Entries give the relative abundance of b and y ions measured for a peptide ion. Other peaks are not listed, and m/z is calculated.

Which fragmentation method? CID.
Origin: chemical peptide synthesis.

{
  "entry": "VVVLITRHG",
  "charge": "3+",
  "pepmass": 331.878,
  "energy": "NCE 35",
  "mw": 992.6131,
  "peaks": {"185.1033": [2, "y3²⁺"], "199.1441": [10, "b2"], "213.0982": [2, "y2"], "292.1692": [2, "y5²⁺"], "348.7112": [4, "y6²⁺"], "398.2454": [100, "y7²⁺"], "447.7796": [22, "y8²⁺"], "470.2470": [2, "y4"], "583.3311": [3, "y5"]}
}

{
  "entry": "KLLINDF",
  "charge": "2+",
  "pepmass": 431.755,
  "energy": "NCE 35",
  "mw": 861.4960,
  "peaks": {"166.0863": [38, "y1"], "234.6808": [5, "b4²⁺"], "242.1863": [19, "b2"], "281.1132": [38, "y2"], "349.2158": [12, "b6²⁺"], "355.2704": [56, "b3"], "395.1561": [75, "y3"], "468.3544": [100, "b4"], "508.2402": [41, "y4"], "582.3973": [34, "b5"], "621.3243": [28, "y5"], "697.4243": [83, "b6"]}
}

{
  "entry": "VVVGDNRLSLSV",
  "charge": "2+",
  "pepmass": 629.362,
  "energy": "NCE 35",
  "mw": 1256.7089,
  "peaks": {"199.1441": [8, "b2"], "205.1183": [14, "y2"], "298.2125": [5, "b3"], "318.2024": [6, "y3"], "355.2340": [1, "b4"], "370.7061": [1, "b7²⁺"], "405.2344": [6, "y4"], "470.2609": [6, "b5"], "480.7591": [2, "y9²⁺"], "518.3184": [12, "y5"], "527.3062": [16, "b10²⁺"], "530.2933": [100, "y10²⁺"], "570.8222": [52, "b11²⁺"], "579.8275": [6, "y11²⁺"], "584.3038": [1, "b6"], "674.4196": [2, "y6"], "740.4050": [7, "b7"], "788.4625": [8, "y7"], "853.4890": [22, "b8"], "903.4894": [6, "y8"], "940.5211": [22, "b9"], "960.5109": [37, "y9"], "1053.6051": [46, "b10"], "1059.5793": [43, "y10"], "1140.6372": [2, "b11"]}
}

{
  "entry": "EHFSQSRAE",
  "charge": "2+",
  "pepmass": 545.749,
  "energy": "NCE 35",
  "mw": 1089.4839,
  "peaks": {"219.0975": [7, "y2"], "267.1088": [23, "b2"], "375.1987": [10, "y3"], "414.1772": [23, "b3"], "436.7041": [7, "b7²⁺"], "462.2307": [30, "y4"], "472.2227": [23, "b8²⁺"], "481.2279": [23, "y8²⁺"], "590.2892": [17, "y5"], "629.2678": [3, "b5"], "677.3213": [53, "y6"], "824.3897": [100, "y7"], "872.4009": [7, "b7"]}
}

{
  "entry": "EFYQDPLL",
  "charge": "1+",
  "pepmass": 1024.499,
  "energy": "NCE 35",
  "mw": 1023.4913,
  "peaks": {"342.2387": [28, "y3"], "440.1816": [7, "b3"], "457.2657": [22, "y4"], "568.2402": [8, "b4"], "585.3243": [16, "y5"], "683.2672": [89, "b5"], "748.3876": [31, "y6"], "780.3199": [9, "b6"], "893.4039": [100, "b7"], "895.4560": [2, "y7"]}
}

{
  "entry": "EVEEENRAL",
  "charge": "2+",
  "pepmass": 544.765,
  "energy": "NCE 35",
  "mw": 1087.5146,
  "peaks": {"203.1390": [26, "y2"], "229.1183": [17, "b2"], "301.6665": [1, "y5²⁺"], "358.1609": [9, "b3"], "359.2401": [39, "y3"], "366.1878": [6, "y6²⁺"], "430.7090": [37, "y7²⁺"], "443.6987": [10, "b7²⁺"], "473.2831": [97, "y4"], "479.2173": [65, "b8²⁺"], "480.2433": [27, "y8²⁺"], "487.2035": [8, "b4"], "602.3256": [100, "y5"], "616.2460": [9, "b5"], "730.2890": [4, "b6"], "731.3682": [77, "y6"], "860.4108": [71, "y7"], "886.3901": [18, "b7"], "957.4272": [12, "b8"]}
}

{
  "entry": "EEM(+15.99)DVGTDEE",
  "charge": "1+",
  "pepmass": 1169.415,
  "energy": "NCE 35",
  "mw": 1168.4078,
  "peaks": {"392.1300": [2, "y3"], "406.1279": [3, "b3"], "493.1776": [2, "y4"], "521.1548": [4, "b4"], "550.1991": [20, "y5"], "620.2232": [70, "b5"], "649.2675": [32, "y6"], "677.2447": [13, "b6"], "764.2945": [32, "y7"], "778.2924": [35, "b7"], "893.3193": [57, "b8"], "911.3299": [36, "y8"], "1022.3619": [100, "b9"], "1040.3724": [2, "y9"]}
}

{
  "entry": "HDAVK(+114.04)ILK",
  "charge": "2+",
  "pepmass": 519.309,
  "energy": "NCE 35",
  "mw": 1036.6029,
  "peaks": {"147.1128": [1, "y1"], "253.0931": [60, "b2"], "260.1969": [13, "y2"], "324.1302": [13, "b3"], "333.1719": [1, "b5²⁺"], "357.7473": [2, "y5²⁺"], "373.2809": [11, "y3"], "389.7140": [12, "b6²⁺"], "393.2658": [1, "y6²⁺"], "423.1987": [31, "b4"], "446.2560": [12, "b7²⁺"], "450.7793": [3, "y7²⁺"], "615.4188": [30, "y4"], "665.3365": [21, "b5"], "714.4872": [24, "y5"], "778.4206": [33, "b6"], "785.5244": [100, "y6"], "891.5047": [52, "b7"], "900.5513": [78, "y7"]}
}

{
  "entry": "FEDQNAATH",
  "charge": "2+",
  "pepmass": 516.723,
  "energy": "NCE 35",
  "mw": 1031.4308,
  "peaks": {"156.0768": [4, "y1"], "257.1244": [8, "y2"], "277.1183": [45, "b2"], "328.1616": [20, "y3"], "378.6672": [2, "y7²⁺"], "392.1452": [11, "b3"], "399.1987": [12, "y4"], "443.1885": [3, "y8²⁺"], "634.2467": [4, "b5"], "641.3002": [9, "y6"], "705.2839": [5, "b6"], "756.3271": [100, "y7"], "776.3210": [2, "b7"], "877.3687": [2, "b8"], "885.3697": [5, "y8"]}
}

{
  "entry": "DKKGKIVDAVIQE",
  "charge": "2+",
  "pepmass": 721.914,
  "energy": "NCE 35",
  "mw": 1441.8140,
  "peaks": {"244.1292": [1, "b2"], "276.1190": [7, "y2"], "372.2242": [2, "b3"], "389.2031": [12, "y3"], "429.2456": [2, "b4"], "478.2822": [2, "b9²⁺"], "488.2715": [2, "y4"], "507.7951": [6, "y9²⁺"], "527.8164": [11, "b10²⁺"], "557.3406": [17, "b5"], "559.3086": [11, "y5"], "584.3585": [16, "b11²⁺"], "600.3533": [9, "y11²⁺"], "648.3877": [100, "b12²⁺"], "664.4008": [39, "y12²⁺"], "670.4246": [9, "b6"], "674.3356": [11, "y6"], "769.4930": [15, "b7"], "884.5200": [26, "b8"], "886.4880": [6, "y8"], "955.5571": [7, "b9"], "1014.5830": [4, "y9"], "1054.6255": [27, "b10"], "1071.6045": [6, "y10"], "1167.7096": [33, "b11"], "1199.6995": [5, "y11"]}
}

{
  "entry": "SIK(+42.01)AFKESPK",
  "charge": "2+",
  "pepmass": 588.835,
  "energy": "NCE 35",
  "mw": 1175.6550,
  "peaks": {"201.1234": [4, "b2"], "244.1656": [9, "y2"], "331.1976": [16, "y3"], "371.2289": [19, "b3"], "423.7396": [5, "b7²⁺"], "442.2660": [10, "b4"], "460.2402": [7, "y4"], "488.7767": [100, "y8²⁺"], "545.3188": [5, "y9²⁺"], "717.4294": [4, "b6"], "735.4036": [25, "y6"], "806.4407": [55, "y7"], "846.4720": [16, "b7"], "933.5040": [19, "b8"], "976.5462": [34, "y8"], "1030.5568": [1, "b9"]}
}

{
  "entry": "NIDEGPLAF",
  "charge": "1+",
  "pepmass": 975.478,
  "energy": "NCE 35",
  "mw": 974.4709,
  "peaks": {"447.2602": [11, "y4"], "472.2038": [1, "b4"], "504.2816": [12, "y5"], "529.2253": [2, "b5"], "633.3243": [6, "y6"], "739.3621": [14, "b7"], "748.3512": [16, "y7"], "810.3992": [100, "b8"], "861.4352": [3, "y8"]}
}

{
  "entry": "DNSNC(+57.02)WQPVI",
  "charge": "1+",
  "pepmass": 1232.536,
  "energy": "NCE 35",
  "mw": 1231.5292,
  "peaks": {"456.2816": [8, "y4"], "591.1827": [10, "b5"], "642.3610": [3, "y5"], "777.2621": [13, "b6"], "802.3916": [3, "y6"], "905.3206": [100, "b7"], "916.4346": [3, "y7"], "1002.3734": [3, "b8"], "1003.4666": [5, "y8"], "1101.4418": [72, "b9"], "1117.5095": [3, "y9"]}
}